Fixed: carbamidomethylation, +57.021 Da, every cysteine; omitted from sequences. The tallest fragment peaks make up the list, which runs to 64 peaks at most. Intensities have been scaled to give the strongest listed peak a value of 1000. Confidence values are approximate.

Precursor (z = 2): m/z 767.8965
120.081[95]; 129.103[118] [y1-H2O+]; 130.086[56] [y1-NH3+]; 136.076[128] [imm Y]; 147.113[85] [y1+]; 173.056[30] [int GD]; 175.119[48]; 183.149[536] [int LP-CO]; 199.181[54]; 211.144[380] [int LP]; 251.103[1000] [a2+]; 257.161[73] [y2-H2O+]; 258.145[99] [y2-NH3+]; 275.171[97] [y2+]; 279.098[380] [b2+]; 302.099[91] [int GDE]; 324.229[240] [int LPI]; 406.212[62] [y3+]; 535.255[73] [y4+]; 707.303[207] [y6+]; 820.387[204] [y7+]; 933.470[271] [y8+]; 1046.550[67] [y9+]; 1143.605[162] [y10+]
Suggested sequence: DYLPILLGDEMQK
Conf.: almost certain
Chemical formula: C69H111N15O22S | Error: +2.3 ppm | Explained intensity: 96% | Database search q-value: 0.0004 | Protein match: Lactoperoxidase (Lpo, A0ABK0KX43) | Measured neutral mass: 1533.778 Da | Order not shown by the fragments: D1-Y2, G8-D9

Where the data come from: The origin of the sample is Rattus norvegicus. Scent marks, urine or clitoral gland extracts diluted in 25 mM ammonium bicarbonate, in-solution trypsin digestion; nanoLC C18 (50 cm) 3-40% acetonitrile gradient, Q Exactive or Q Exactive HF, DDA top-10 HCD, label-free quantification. The sample: method: nanoLC-MS/MS, data-dependent acquisition, label-free. The enzyme used for digestion was trypsin.